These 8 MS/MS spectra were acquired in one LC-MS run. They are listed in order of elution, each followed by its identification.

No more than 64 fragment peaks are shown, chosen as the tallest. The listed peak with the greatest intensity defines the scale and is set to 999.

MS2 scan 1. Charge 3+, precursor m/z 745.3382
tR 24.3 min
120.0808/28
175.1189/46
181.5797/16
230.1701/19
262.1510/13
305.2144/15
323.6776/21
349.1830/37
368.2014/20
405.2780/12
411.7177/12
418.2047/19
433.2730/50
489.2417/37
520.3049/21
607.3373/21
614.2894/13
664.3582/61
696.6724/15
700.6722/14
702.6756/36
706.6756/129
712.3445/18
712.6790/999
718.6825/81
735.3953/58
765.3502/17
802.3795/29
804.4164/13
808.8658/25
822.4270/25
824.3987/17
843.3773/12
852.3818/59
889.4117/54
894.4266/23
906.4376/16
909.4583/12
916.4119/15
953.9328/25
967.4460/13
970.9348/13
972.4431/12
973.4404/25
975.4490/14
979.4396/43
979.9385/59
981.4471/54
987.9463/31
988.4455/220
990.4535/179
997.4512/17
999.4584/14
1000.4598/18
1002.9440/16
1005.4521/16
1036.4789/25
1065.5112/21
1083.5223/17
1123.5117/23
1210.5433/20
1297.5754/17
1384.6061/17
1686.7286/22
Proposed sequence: (tmtpro)-QSSGASSSSFSSSRAS(ph)SSR (prob. 0.95)
Mods: a TMTpro tag on the N-terminus and phosphorylation on S16
Elemental formula: C78[13C]7H142N27[15N]2O39P
Calculated mass: 2232.9933 Da
Intensity explained: 55%
Fragment ions: immonium F 120.0808; y_1 175.1189; y_2 262.1510; intact tag 305.2144; y_3 349.1830; a_1 405.2780; y_4-H3PO4 418.2047; b_1 433.2730; y_5-H3PO4 489.2417; b_2 520.3049; b_3 607.3373; y_12-H3PO4^2+ 614.2894; b_4 664.3582; parent-H3PO4^3+ 712.6790; b_5 735.3953; y_16-H3PO4^2+ 765.3502; b_6-H2O 804.4164; y_17-H3PO4^2+ 808.8658; b_6 822.4270; b_14^2+ 824.3987; y_18-H3PO4^2+ 852.3818; b_16-H3PO4^2+ 894.4266; y_9-H3PO4 906.4376; b_7 909.4583; b_9-H2O 1065.5112; b_9 1083.5223

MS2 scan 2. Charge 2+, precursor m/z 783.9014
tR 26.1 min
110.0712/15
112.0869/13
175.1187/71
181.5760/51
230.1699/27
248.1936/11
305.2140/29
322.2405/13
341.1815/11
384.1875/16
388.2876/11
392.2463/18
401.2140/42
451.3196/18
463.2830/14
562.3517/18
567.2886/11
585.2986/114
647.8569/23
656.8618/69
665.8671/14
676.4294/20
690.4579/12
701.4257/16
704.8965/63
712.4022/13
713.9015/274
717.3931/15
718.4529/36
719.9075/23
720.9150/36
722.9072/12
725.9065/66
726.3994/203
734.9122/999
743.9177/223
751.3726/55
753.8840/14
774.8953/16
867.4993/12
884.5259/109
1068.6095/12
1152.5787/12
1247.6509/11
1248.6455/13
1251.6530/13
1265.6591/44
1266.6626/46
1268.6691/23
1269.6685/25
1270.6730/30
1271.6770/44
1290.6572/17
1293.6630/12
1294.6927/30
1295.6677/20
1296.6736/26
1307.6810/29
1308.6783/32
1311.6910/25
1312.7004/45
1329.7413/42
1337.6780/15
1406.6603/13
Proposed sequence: (tmtpro)-SAVRPS(ph)PSPER (prob. 0.98)
Mods: a TMTpro tag on the N-terminus and phosphorylation on S6
Elemental formula: C57[13C]7H109N18[15N]2O23P
Calculated mass: 1565.7888 Da
Intensity explained: 48%
Fragment ions: immonium R-NH3 112.0869; y_1 175.1187; intact tag 305.2140; y_3-NH3 384.1875; b_1 392.2463; y_3 401.2140; b_2 463.2830; b_3 562.3517; y_5-H2O 567.2886; y_5 585.2986; b_10-H3PO4^2+ 647.8569; a_4 690.4579; b_4-NH3 701.4257; b_4 718.4529; parent-H3PO4^2+ 734.9122; y_7-H3PO4 751.3726; parent-H2O^2+ 774.8953; b_6-H3PO4 884.5259; b_8-H3PO4 1068.6095

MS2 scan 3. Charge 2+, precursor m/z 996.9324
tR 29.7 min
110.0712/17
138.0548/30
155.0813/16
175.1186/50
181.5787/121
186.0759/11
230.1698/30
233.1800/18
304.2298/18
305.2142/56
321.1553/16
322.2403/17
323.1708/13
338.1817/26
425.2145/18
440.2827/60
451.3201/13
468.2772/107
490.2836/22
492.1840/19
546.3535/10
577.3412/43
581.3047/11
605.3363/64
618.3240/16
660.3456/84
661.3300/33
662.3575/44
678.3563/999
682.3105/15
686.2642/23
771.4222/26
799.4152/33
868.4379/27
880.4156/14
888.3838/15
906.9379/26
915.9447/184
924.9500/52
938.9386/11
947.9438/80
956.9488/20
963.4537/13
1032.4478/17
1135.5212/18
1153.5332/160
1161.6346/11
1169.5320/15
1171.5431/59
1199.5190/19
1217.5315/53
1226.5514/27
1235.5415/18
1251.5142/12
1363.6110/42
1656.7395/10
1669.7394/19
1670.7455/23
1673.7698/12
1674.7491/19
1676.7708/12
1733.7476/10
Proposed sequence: (tmtpro)-YHGHS(ph)M(ox)SDPGVSYR (prob. 0.98)
Mods: a TMTpro tag on the N-terminus, phosphorylation on S5 and oxidation on M6
Elemental formula: C76[13C]7H123N22[15N]2O29PS
Calculated mass: 1991.8522 Da
Intensity explained: 62%
Fragment ions: immonium H 110.0712; internal-PG 155.0813; y_1 175.1186; intact tag 305.2142; y_2-NH3 321.1553; y_2 338.1817; y_3 425.2145; a_1 440.2827; b_1 468.2772; a_2 577.3412; y_5 581.3047; b_2 605.3363; y_6-H2O 660.3456; y_6-NH3 661.3300; b_3 662.3575; y_6 678.3563; a_4 771.4222; b_4 799.4152; b_5-H3PO4 868.4379; y_8 880.4156; parent-H3PO4^2+ 947.9438; y_9-CH4SO 963.4537; b_8-H3PO4 1217.5315; b_8-CH4SO 1251.5142

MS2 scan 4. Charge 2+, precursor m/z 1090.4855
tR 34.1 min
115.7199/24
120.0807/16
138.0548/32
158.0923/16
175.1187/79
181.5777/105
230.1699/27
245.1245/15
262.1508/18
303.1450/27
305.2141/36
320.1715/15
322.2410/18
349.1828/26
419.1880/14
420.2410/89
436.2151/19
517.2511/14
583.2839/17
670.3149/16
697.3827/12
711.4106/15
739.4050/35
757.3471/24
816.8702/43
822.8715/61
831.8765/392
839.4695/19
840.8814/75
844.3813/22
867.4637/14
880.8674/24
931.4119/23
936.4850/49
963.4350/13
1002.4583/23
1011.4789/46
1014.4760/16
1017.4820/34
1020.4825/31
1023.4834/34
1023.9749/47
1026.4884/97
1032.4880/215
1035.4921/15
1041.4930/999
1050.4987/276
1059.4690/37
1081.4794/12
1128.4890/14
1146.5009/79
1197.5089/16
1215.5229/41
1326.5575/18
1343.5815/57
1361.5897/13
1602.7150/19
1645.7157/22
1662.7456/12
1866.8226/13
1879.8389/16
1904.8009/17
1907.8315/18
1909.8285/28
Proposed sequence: (tmtpro)-DYRQS(ph)SGASSSSFSSSR (prob. 0.98)
Mods: a TMTpro tag on the N-terminus and phosphorylation on S5
Elemental formula: C79[13C]7H136N25[15N]2O37P
Calculated mass: 2178.9504 Da
Intensity explained: 61%
Fragment ions: immonium F 120.0807; y_1-NH3 158.0923; y_1 175.1187; y_2-NH3 245.1245; y_2 262.1508; intact tag 305.2141; internal-YR 320.1715; y_3 349.1828; y_4-NH3 419.1880; b_1 420.2410; y_4 436.2151; y_5 583.2839; y_6 670.3149; a_3 711.4106; b_3 739.4050; y_7 757.3471; y_16-H3PO4^2+ 831.8765; a_4 839.4695; y_8 844.3813; b_4 867.4637; y_16^2+ 880.8674; y_9 931.4119; b_5-H3PO4 936.4850; parent-H3PO4^2+ 1041.4930; y_11 1059.4690; parent-H2O^2+ 1081.4794; y_12-H2O 1128.4890; y_12 1146.5009; y_13-H3PO4 1215.5229; y_14-H3PO4 1343.5815; y_16-H3PO4 1662.7456

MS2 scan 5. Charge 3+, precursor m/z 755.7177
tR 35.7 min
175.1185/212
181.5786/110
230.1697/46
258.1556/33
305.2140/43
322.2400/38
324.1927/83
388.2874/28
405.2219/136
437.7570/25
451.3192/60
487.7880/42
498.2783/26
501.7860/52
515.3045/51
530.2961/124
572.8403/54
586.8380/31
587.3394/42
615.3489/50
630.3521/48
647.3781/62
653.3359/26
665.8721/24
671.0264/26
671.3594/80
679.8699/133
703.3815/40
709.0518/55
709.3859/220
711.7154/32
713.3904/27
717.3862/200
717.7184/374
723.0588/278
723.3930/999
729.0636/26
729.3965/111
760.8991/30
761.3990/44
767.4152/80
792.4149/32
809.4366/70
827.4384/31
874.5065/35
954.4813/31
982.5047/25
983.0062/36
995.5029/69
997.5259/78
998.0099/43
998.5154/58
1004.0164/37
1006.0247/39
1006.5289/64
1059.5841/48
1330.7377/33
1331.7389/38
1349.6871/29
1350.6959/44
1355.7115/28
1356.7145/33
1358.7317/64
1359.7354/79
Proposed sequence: (tmtpro)-RADLNQGIGEPQS(ph)PSRR (prob. 0.99)
Mods: a TMTpro tag on the N-terminus and phosphorylation on S13
Elemental formula: C84[13C]7H155N30[15N]2O33P
Calculated mass: 2264.1347 Da
Intensity explained: 39%
Fragment ions: y_1 175.1185; y_4^2+ 258.1556; intact tag 305.2140; b_3^2+ 324.1927; y_7-H3PO4^2+ 405.2219; b_5^2+ 437.7570; y_4-NH3 498.2783; b_6^2+ 501.7860; y_4 515.3045; b_7^2+ 530.2961; b_8^2+ 586.8380; b_8^2+ M+1 587.3394; b_9^2+ 615.3489; b_3-NH3 630.3521; b_3 647.3781; b_10-NH3^2+ 671.3594; b_10^2+ 679.8699; parent-H3PO4^3+ 723.0588; y_14-H3PO4^2+ 760.8991; y_14-H3PO4^2+ M+1 761.3990; y_7-H3PO4 809.4366; b_5 874.5065; y_9-H3PO4 995.5029; b_7 1059.5841; a_10 1330.7377; a_10 M+1 1331.7389; b_10 1358.7317; b_10 M+1 1359.7354

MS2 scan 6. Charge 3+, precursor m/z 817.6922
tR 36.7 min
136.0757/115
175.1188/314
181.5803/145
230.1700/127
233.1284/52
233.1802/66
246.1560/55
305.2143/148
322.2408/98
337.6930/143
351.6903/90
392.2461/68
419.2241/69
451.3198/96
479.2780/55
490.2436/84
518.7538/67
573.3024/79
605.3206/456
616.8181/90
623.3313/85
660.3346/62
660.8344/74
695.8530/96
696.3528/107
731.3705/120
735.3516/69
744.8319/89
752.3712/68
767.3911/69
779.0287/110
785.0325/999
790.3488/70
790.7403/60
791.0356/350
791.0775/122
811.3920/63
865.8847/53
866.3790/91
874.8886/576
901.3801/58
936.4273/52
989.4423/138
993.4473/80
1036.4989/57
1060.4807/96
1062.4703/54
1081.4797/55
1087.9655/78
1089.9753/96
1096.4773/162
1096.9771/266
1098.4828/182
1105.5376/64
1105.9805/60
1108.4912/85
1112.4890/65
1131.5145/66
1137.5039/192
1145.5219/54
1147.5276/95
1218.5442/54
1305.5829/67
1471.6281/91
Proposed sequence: (tmtpro)-SSGS(ph)PYGGGYGSGGGSGGYGSRR (prob. 0.90)
Mods: a TMTpro tag on the N-terminus and phosphorylation on S4
Elemental formula: C92[13C]7H149N30[15N]2O39P
Calculated mass: 2450.0573 Da
Intensity explained: 44%
Fragment ions: immonium Y 136.0757; y_1 175.1188; intact tag 305.2143; b_1 392.2461; b_2 479.2780; b_4-H3PO4 605.3206; y_7-NH3 735.3516; y_17^2+ 744.8319; parent-H3PO4^3+ 785.0325; y_19-H2O^2+ 865.8847; y_19-NH3^2+ 866.3790; y_19^2+ 874.8886; y_10-NH3 936.4273; y_11-NH3 993.4473; b_9-H3PO4 1036.4989; y_13-NH3 1137.5039; y_17-NH3 1471.6281

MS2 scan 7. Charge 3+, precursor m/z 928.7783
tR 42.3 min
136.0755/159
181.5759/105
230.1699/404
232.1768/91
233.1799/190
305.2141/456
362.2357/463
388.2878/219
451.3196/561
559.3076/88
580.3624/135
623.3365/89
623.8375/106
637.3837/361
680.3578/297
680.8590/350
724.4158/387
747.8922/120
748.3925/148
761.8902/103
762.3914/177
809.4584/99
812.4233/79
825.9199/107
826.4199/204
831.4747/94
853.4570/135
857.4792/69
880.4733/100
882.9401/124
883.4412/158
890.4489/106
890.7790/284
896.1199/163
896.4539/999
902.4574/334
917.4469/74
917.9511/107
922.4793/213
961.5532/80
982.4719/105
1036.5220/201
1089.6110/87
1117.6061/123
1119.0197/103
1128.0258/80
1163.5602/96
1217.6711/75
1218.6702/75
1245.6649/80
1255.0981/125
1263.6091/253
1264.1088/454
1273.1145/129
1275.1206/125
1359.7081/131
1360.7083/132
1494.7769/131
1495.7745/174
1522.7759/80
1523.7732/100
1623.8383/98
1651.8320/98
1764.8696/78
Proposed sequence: (tmtpro)-GPPRNYQQNYQNS(ph)ESGEK(tmtpro) (prob. 0.99)
Mods: a TMTpro tag on the N-terminus, phosphorylation on S13 and a TMTpro tag on K18
Elemental formula: C103[13C]14H181N30[15N]4O42P
Calculated mass: 2783.3161 Da
Intensity explained: 56%
Fragment ions: immonium Y 136.0755; intact tag 305.2141; b_1 362.2357; y_1 451.3196; b_7^2+ 559.3076; y_2 580.3624; b_8^2+ 623.3365; b_8^2+ M+1 623.8375; y_3 637.3837; b_9^2+ 680.3578; b_9^2+ M+1 680.8590; y_4 724.4158; b_10^2+ 761.8902; b_10^2+ M+1 762.3914; b_5-NH3 809.4584; b_11^2+ 825.9199; b_11^2+ M+1 826.4199; y_5 853.4570; b_12^2+ 882.9401; b_12^2+ M+1 883.4412; parent-H3PO4^3+ 896.1199; b_13-H3PO4^2+ 917.4469; b_13-H3PO4^2+ M+1 917.9511; y_6-H3PO4 922.4793; y_7-H3PO4 1036.5220; a_7 1089.6110; b_7 1117.6061; a_8 1217.6711; a_8 M+1 1218.6702; b_8 1245.6649; b_9 1359.7081; b_9 M+1 1360.7083; a_10 1494.7769; a_10 M+1 1495.7745; b_10 1522.7759; b_10 M+1 1523.7732; b_12 1764.8696

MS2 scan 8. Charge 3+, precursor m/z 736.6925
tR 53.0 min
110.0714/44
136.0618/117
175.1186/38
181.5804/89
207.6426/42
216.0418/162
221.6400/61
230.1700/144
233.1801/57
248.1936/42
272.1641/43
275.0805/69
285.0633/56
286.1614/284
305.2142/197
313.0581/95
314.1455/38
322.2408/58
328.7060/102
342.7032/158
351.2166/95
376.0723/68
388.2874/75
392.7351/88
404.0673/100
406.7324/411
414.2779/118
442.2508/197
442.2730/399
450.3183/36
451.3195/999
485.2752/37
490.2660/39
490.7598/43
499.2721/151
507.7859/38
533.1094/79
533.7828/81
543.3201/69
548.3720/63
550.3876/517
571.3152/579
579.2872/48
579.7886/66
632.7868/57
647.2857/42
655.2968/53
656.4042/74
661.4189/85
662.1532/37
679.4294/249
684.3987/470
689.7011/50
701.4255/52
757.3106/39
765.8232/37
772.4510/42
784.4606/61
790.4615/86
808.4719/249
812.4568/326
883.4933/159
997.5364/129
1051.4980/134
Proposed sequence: (tmtpro)-HELQANC(cam)Y(ph)EEVK(tmtpro) (prob. 0.99)
Mods: a TMTpro tag on the N-terminus, carbamidomethylation on C7, phosphorylation on Y8 and a TMTpro tag on K12
Elemental formula: C80[13C]14H149N20[15N]4O32PS
Calculated mass: 2207.0579 Da
Intensity explained: 80%
Fragment ions: immonium H 110.0714; immonium Y(ph) 216.0418; b_1^2+ 221.6400; internal-NC(cam) 275.0805; b_2^2+ 286.1614; intact tag 305.2142; internal-QAN 314.1455; b_3^2+ 342.7032; internal-C(cam)Y(ph)-CO 376.0723; internal-C(cam)Y(ph) 404.0673; b_4^2+ 406.7324; a_1 414.2779; b_5^2+ 442.2508; b_1 442.2730; y_1 451.3195; b_6-H2O^2+ 490.2660; b_6-NH3^2+ 490.7598; b_6^2+ 499.2721; internal-C(cam)Y(ph)E 533.1094; a_2 543.3201; y_2 550.3876; b_2 571.3152; b_7^2+ 579.2872; b_7^2+ M+1 579.7886; a_3 656.4042; y_3-H2O 661.4189; internal-C(cam)Y(ph)EE 662.1532; y_3 679.4294; b_3 684.3987; a_4 784.4606; y_4-H2O 790.4615; y_4 808.4719; b_4 812.4568; b_5 883.4933; b_6 997.5364; y_5 1051.4980

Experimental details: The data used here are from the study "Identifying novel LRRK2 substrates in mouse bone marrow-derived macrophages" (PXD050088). The sample was prepared from Mus musculus. Sample conditions: material: bone marrow-derived macrophages. Proteins were cut into peptides with trypsin. The instrument was Orbitrap Eclipse, and the fragmentation method was HCD.